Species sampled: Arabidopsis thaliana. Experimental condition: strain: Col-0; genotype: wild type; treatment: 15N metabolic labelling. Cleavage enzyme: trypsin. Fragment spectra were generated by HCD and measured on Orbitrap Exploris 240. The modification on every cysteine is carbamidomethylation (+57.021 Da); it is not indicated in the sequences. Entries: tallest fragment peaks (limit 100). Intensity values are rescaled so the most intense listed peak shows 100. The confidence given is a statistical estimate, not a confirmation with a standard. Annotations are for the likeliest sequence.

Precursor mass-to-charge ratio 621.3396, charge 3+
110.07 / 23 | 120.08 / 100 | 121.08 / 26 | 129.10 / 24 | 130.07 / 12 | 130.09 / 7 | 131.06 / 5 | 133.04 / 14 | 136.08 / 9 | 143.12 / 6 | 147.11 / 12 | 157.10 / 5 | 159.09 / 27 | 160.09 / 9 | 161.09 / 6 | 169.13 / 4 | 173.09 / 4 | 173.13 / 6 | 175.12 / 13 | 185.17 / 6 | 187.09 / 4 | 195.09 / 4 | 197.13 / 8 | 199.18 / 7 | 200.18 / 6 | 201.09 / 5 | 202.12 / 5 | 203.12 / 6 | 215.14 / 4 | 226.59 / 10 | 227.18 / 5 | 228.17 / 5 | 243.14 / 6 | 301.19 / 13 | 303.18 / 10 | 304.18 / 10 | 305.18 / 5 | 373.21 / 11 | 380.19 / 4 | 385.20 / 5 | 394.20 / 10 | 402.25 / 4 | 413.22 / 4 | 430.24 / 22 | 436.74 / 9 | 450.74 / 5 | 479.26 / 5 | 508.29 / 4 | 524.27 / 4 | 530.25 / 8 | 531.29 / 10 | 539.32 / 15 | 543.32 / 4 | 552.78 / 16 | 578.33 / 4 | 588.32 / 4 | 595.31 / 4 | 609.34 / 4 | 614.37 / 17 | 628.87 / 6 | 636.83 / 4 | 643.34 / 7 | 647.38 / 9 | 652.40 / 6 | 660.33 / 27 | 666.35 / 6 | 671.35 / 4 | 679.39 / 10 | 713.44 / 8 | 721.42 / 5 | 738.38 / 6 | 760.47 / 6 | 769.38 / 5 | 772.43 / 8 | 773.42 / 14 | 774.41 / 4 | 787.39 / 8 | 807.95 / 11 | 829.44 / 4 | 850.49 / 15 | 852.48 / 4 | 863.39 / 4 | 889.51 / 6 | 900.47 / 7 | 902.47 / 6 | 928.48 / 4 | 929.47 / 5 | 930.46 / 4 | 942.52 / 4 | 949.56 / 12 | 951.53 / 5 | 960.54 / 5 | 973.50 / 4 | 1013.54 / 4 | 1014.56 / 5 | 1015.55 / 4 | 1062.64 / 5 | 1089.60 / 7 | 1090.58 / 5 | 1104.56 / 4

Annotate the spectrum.
y1 +R 175.12
y3 +LN 402.25
y4 +E 531.29
y5 +E 660.33
y6 +I 773.42
y7 +E 902.47
y8 +A 973.50
b5 647.38
b6 +L 760.47
b7 +E 889.51
b8 +A 960.54
b9 +E 1089.60
b11++ +IE 666.35
b7-NH3++ 436.74
b8-H2O 942.52
Imm-Y 136.08

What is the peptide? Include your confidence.
  KYIELLEAEIEELNR (confidence 99%)